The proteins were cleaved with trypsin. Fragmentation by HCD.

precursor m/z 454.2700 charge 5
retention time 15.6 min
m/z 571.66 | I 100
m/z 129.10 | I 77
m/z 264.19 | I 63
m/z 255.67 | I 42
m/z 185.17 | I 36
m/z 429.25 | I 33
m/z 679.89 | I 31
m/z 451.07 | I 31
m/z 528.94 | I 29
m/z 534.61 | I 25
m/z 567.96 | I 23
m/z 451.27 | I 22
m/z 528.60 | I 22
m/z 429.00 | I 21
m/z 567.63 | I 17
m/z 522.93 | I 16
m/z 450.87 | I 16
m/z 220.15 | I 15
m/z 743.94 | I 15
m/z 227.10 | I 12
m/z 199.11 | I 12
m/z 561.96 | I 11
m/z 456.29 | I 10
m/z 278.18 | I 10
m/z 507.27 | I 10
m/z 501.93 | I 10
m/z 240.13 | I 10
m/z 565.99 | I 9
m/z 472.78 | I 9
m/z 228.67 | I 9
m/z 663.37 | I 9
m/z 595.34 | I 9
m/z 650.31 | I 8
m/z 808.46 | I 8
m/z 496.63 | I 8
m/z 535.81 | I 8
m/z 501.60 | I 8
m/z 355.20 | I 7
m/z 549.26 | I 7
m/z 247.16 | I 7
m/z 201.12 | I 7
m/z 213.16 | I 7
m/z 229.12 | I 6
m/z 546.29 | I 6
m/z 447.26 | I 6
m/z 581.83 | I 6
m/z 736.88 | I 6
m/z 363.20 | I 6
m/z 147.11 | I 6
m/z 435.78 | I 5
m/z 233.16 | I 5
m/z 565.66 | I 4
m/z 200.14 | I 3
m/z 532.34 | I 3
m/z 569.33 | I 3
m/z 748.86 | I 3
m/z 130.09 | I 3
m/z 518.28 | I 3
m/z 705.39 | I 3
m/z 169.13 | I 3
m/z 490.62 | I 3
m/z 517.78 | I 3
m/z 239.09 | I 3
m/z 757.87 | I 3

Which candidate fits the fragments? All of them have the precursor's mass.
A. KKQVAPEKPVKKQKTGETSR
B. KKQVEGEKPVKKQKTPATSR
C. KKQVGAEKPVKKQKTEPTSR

Answer: A

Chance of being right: 0.99
Marked peaks: 129.10 b2(2+), 278.18 b5(2+), 355.20 PEK internal, 363.20 y3, 450.87 prec-NH3(5+), 451.07 prec-NH3(5+) iso1, 451.27 prec-NH3(5+) iso2, 517.78 y9(2+), 518.28 y9(2+) iso1, 549.26 y5, 571.66 y15(3+), 581.83 y10(2+), 595.34 y16(3+), 650.31 y6, 679.89 y12(2+), 743.94 y13(2+), 808.46 y14(2+)